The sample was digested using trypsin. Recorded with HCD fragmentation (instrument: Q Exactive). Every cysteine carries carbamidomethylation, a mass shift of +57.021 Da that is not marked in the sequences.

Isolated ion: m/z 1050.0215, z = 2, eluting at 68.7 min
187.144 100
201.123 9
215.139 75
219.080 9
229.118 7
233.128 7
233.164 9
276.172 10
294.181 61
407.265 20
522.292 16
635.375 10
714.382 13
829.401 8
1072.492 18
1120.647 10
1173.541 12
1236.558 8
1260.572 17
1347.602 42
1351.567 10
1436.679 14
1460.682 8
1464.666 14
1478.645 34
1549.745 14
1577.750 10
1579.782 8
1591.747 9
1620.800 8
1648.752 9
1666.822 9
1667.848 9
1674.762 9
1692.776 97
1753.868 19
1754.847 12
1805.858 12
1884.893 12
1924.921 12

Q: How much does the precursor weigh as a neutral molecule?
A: 2098.028 Da; that is (m/z − 1.00728) times 2.

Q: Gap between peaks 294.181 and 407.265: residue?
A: Difference 113.084, in line with leucine or isoleucine (L/I) (residue mass 113.084).

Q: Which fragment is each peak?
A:
y(2): 294.181
y(3): 407.265
y(4): 522.292
y(5): 635.375
y(9): 1120.647
y(13): 1579.782
y(14): 1666.822
y(15): 1753.868
y(16): 1884.893
b(2): 215.139
b(12): 1351.567
b(13): 1464.666
b(14): 1577.750
b(15): 1692.776
b(16): 1805.858
y(2)-H2O: 276.172
b(15)-H2O: 1674.762
a(2): 187.144
a(14): 1549.745
internal SL: 201.123
internal MS: 219.080
internal LD: 229.118

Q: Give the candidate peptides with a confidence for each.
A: TLMSSTNEDRESLLDLFK - almost certain, 99%